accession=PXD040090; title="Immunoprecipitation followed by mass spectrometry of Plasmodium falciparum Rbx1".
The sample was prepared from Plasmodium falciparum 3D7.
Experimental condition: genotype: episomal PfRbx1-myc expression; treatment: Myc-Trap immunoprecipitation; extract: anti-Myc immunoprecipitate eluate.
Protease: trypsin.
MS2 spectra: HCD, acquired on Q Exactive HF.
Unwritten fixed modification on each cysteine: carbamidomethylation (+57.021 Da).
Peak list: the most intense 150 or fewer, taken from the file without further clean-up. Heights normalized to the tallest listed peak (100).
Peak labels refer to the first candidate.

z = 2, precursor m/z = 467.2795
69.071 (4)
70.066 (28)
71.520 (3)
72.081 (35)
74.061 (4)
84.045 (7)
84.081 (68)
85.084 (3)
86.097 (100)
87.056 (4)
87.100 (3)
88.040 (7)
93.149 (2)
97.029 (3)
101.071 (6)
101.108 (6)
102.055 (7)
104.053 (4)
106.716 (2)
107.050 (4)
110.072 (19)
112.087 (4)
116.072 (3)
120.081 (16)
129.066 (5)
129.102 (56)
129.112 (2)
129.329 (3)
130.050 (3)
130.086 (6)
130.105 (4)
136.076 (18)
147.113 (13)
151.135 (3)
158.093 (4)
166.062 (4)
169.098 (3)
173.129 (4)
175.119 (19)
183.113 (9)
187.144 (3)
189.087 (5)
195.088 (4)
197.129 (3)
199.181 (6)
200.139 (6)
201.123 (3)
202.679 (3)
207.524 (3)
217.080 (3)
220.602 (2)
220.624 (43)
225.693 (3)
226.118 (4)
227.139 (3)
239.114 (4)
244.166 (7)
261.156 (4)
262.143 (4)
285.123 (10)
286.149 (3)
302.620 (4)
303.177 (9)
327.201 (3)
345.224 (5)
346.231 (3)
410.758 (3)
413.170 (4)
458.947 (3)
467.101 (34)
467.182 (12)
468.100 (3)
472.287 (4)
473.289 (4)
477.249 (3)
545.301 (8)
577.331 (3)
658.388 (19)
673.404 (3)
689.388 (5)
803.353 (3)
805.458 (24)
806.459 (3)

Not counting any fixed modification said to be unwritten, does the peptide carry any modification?
No, none.

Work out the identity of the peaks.
- 175.119: y1
- 303.177: y2
- 545.301: y4
- 658.388: y5
- 805.458: y6
- 158.093: y1-NH3
- 286.149: y2-NH3
- 101.108: a1
- 84.045: imm. E-H2O
- 84.081: imm. K-NH3
- 86.097: imm. L/I
- 101.071: imm. Q
- 102.055: imm. E
- 112.087: imm. R-NH3
- 120.081: imm. F
- 129.112: imm. R
- 85.084: imm. K-NH3 iso1
- 87.100: imm. L/I iso1
- 806.459: y6 iso1

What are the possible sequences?
KFLLEQR [probable, 95%]

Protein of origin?
Nuclear migration protein nudC (PF3D7_0813200, Q8IAW7), residues 276 to 282.

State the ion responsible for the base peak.
The m/z 86.097 peak is imm. L/I, meaning the immonium ion of leucine or isoleucine.

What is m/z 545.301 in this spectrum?
The identity of the m/z 545.301 peak is y4: the last 4 residues (LEQR), charge 1+.